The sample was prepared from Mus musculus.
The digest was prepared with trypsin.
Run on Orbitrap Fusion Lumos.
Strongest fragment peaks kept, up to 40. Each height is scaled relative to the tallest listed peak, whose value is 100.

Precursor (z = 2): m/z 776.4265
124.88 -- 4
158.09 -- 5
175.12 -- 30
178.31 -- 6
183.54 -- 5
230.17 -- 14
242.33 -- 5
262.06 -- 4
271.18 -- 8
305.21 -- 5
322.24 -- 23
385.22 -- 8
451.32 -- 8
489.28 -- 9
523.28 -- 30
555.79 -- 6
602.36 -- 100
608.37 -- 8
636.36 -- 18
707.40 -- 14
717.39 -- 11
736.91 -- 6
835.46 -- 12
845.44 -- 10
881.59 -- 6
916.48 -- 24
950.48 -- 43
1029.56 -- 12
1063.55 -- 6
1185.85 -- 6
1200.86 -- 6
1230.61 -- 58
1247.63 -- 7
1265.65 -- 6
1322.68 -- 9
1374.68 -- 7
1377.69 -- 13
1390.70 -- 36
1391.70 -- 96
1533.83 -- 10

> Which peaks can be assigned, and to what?
y1-NH3+	158.09
y1+	175.12
y2-NH3+	271.18
cleaved tag	305.21
y3-NH3+	385.22
y4+	489.28
b1+	523.28
y5+	602.36
a2+	608.37
b2+	636.36
b3+	707.40
y6+	717.39
b4+	835.46
y7+	845.44
y8+	916.48
b5+	950.48
y9+	1029.56

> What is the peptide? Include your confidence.
[TMTpro]-W[Dioxidation]IAQDLSNLR 0.90

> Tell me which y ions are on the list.
y1, y4, y5, y6, y7, y8 and y9.

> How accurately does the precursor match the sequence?
The mass error is +0.5 ppm, as the calculated m/z is 776.4261.